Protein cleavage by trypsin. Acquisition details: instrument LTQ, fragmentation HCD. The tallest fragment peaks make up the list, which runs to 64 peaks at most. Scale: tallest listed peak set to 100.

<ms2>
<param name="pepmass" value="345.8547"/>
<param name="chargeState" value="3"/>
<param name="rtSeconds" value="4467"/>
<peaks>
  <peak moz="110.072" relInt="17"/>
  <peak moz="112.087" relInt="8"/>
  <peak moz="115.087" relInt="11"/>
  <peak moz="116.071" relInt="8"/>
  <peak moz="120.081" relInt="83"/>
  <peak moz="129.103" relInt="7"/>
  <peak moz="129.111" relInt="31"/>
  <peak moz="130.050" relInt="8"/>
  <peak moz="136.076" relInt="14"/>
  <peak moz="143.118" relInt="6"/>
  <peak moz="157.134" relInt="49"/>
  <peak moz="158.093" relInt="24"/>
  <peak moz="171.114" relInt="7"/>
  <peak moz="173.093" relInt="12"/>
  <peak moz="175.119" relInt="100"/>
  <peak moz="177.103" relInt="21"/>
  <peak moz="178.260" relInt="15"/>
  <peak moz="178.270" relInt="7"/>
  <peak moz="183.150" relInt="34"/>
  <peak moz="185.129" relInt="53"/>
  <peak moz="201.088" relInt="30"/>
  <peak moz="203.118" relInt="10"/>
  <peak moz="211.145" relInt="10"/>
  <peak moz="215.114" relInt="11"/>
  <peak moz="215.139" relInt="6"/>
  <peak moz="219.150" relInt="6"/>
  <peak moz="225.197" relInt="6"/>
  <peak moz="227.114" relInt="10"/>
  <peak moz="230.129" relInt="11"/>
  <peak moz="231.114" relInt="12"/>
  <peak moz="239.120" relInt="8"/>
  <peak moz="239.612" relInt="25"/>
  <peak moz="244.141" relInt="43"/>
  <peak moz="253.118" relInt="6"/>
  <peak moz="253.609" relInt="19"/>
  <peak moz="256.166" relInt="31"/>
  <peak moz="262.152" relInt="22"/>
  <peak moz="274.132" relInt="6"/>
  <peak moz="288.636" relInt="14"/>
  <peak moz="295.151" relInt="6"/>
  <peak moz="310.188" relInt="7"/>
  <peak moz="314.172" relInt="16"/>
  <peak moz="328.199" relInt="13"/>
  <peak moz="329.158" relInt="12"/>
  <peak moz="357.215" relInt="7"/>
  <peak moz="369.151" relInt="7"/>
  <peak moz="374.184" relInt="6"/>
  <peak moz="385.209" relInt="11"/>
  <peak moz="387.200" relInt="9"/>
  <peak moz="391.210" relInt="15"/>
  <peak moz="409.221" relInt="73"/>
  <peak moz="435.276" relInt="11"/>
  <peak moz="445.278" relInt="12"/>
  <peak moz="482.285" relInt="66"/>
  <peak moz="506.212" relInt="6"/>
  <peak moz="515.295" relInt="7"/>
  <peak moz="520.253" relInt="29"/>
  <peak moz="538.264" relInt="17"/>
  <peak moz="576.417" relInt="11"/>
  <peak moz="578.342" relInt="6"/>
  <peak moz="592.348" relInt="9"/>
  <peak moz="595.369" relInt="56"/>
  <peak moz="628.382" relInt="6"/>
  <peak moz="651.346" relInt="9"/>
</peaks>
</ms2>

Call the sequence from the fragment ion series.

Precursor at m/z 345.8547 and 3+, hence neutral mass 1034.542 Da.

For the y series, read from the C-terminus and start from water plus a proton (19.018):
y1 175.119: +156.101 = R
y2 262.152: +87.033 = S
y3 409.221: +147.069 = F
y4 538.264: +129.043 = E
y5 651.346: +113.082 = L/I
Remainder from the last y ion to MH+: 384.20 = residues not identified by this step

b ladder as read from the N-terminus, with a proton (1.007) as the base:
b2 185.129: +184.122 = a gap, perhaps A + L/I
b3 256.166: +71.037 = A
b4 385.209: +129.043 = E

Together the steps give <184.122>AELEFSR, with each open stretch written as its mass. L stands for leucine or isoleucine, which have the same mass.

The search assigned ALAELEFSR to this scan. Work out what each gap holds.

184.122: AL, 184.121 by calculation
Peptide mass: 1034.540 Da (calculated).

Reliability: very high
Fragment matches: 112.087 (imm. R-NH3), 120.081 (imm. F), 157.134 (a2), 158.093 (y1-NH3), 173.093 (internal-AE-CO), 175.119 (y1), 185.129 (b2), 201.088 (internal-AE), 244.141 (y2-H2O), 256.166 (b3), 262.152 (y2), 314.172 (internal-LAE), 357.215 (a4), 385.209 (b4), 391.210 (y3-H2O), 409.221 (y3), 520.253 (y4-H2O), 538.264 (y4), 651.346 (y5)